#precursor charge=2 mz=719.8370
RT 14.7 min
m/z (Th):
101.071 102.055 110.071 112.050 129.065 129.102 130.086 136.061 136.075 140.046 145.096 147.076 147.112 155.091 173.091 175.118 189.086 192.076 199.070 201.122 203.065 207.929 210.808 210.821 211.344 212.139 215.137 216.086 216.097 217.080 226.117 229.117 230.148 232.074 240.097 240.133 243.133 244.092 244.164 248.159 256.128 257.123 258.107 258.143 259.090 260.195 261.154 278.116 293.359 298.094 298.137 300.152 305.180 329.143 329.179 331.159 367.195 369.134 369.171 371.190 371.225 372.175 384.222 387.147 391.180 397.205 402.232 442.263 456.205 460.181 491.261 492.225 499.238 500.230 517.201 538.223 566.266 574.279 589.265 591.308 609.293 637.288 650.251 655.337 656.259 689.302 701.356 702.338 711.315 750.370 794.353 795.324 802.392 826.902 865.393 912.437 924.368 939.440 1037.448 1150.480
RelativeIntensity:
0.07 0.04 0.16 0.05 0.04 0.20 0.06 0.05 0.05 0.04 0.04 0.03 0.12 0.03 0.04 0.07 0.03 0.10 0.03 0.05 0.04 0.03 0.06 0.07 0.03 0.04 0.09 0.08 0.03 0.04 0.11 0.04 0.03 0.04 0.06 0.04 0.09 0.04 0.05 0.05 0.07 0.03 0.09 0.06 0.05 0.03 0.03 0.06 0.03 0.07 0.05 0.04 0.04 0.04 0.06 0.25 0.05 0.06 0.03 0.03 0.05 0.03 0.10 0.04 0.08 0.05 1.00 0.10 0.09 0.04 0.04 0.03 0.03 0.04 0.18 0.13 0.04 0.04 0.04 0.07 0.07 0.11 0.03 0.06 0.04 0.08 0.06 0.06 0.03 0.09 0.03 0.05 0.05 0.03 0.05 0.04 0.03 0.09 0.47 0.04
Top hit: LEEQHLN(+0.98)GDPGTK
Est. probability: 90%
Alternative assignments: none found
PTMs: deamidation on N7
Precursor error: -9.8 ppm
Matched intensity: 45%
Bond coverage: 10 of 12
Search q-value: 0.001
Residues whose order the peaks leave open: L1-E2, G8-D9
Peaks accounted for: 101.071: Imm-Q, 102.055: Imm-E, 110.071: Imm-H, 129.102: y_1-H2O, 130.086: y_1-NH3, 147.112: y_1, 215.137: a_2, 230.148: y_2-H2O, 243.133: b_2, 248.159: y_2, 256.128: int(PGT), 305.180: y_3, 372.175: b_3, 384.222: y_4-H2O, 387.147: int(EEQ), 402.232: y_4, 500.230: b_4, 574.279: y_6, 609.293: a_5, 637.288: b_5, 689.302: y_7, 750.370: b_6, 802.392: y_8, 865.393: b_7, 939.440: y_9, 1037.448: b_9

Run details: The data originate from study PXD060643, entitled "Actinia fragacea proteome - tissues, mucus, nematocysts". Source organism: Actinia fragacea. Sample details: extract: SDT buffer protein extract, trypsin digest. Digestion enzyme: trypsin. Instrument: Q Exactive HF; fragmentation: HCD.